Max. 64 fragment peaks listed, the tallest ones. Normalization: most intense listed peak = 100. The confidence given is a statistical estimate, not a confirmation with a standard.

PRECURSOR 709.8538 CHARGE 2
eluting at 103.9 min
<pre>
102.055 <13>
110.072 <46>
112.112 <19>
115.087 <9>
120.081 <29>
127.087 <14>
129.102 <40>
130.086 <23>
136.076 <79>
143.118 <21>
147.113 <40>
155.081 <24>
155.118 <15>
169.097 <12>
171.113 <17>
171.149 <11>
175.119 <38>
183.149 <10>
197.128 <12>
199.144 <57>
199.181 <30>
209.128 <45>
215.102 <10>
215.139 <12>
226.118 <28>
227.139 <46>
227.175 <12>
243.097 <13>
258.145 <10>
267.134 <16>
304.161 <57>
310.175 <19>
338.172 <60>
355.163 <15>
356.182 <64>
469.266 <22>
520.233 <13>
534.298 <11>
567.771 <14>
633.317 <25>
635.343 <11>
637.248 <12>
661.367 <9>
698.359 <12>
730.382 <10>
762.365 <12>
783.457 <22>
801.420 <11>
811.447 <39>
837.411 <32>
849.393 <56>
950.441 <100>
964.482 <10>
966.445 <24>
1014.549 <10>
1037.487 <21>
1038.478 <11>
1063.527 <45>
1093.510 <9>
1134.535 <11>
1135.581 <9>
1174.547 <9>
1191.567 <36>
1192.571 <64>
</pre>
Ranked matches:
  [+26.0157]-ISELTSELTDER - probable
Mods: an acetaldehyde adduct on the N-terminus
Intensity explained: 47%
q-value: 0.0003
Protein: Unconventional myosin-XVIIIa (Myo18a, Q9JMH9)
Location: 1287-1298
Taxon: Mus musculus
Neutral mass: 1417.693 Da
Residues the ladder does not order: I1-S2, T9-D10
Peak identities: 950.441 (y8) | 356.182 (b3) | 1192.571 (y10) | 338.172 (b3-H2O) | 304.161 (y2) | 199.144 (a2) | 849.393 (y7) | 227.139 (b2) | 209.128 (b2-H2O) | 1063.527 (y9) | 175.119 (y1) | 633.317 (y5) | 469.266 (b4) | 112.112 (a1) | 102.055 (imm. E) | 520.233 (y4) | 215.139 (LT internal) | 762.365 (y6) | 197.128 (LT-H2O internal)

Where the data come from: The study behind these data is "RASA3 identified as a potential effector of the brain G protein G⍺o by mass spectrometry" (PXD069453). The sample originates from Mus musculus. Recorded for this sample: material: whole brain lysate immunoprecipitate; treatment: control IgG IP; extract: gel plug in-gel tryptic digest. Enzyme: trypsin. Recorded on Q Exactive Plus.